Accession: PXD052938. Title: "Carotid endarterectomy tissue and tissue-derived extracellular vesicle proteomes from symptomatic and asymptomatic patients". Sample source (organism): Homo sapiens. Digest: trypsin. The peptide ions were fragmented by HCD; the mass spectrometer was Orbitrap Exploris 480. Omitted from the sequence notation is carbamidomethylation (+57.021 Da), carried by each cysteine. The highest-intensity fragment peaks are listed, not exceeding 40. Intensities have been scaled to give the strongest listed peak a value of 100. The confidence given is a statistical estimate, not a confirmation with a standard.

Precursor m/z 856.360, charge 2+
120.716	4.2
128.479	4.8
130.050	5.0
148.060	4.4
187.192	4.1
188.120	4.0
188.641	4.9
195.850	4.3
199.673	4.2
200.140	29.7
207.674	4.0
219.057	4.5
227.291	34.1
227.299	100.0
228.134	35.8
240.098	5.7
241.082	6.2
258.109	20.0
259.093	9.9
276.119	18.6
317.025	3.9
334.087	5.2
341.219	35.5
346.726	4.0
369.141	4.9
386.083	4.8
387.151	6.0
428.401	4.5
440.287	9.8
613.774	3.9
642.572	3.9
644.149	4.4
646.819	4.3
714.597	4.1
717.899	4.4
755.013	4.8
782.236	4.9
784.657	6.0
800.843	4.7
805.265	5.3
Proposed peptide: NILVSDM[Oxidation]EM[Oxidation]NEQQE
Match confidence: probable, 90%
Alternatives: none close
Modifications: oxidation on M7 and oxidation on M9; Molecular formula: C67H110N18O30S2; Calculated mass: 1710.7077 Da; Share of listed intensity explained: 40%; From protein: C-type mannose receptor 2 (MRC2, Q9UBG0); Species: Homo sapiens; Neutral mass: 1710.705 Da
Peak labels: 130.050 (y1-H2O), 148.060 (y1), 200.140 (a2), 228.134 (b2), 258.109 (y2-H2O), 259.093 (y2-NH3), 276.119 (y2), 341.219 (b3), 387.151 (y3-NH3), 440.287 (b4)